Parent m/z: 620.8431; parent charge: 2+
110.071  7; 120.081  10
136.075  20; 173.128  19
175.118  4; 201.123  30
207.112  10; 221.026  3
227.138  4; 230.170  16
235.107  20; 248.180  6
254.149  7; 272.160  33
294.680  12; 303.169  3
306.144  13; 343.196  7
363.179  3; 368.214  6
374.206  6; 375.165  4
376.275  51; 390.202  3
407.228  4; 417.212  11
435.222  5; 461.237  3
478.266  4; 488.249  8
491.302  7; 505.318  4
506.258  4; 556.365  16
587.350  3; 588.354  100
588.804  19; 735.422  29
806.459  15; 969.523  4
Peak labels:
- 588.354: y3
- 376.275: y1
- 272.160: b3
- 201.123: b2
- 735.422: y4
- 235.107: internal AY
- 136.075: Imm-Y
- 173.128: a2
- 230.170: cleaved tag
- 806.459: y5
- 306.144: internal AYA
- 417.212: b4-H2O
- 207.112: internal AY-CO
- 120.081: Imm-F
- 488.249: b5-H2O
- 491.302: y2
- 254.149: b3-H2O
- 368.214: y4^2
- 435.222: b4
- 407.228: a4
- 969.523: y6
- 478.266: a5
- 506.258: b5
Peptide call: SLAYAFPDK[TMT6plex]
Assignment confidence: confident
PTMs: a TMT 6/10/11-plex tag on K9
Molecular formula: C56[13C]4H90N11[15N]O16
Theoretical neutral mass: 1239.6702 Da
Precursor error: +1.1 ppm
Cleavages seen: 7 of 8
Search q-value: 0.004
Taxon: Oceanidesulfovibrio marinus
Neutral mass: 1239.672 Da
Residues the ladder does not order: S1-L2

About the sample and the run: This sample is of Oceanidesulfovibrio marinus origin. Recorded for this sample: run type: fraction series; strain: CS1; material: cells. The peptides come from proteins digested with trypsin. These are HCD spectra acquired on Q Exactive Plus.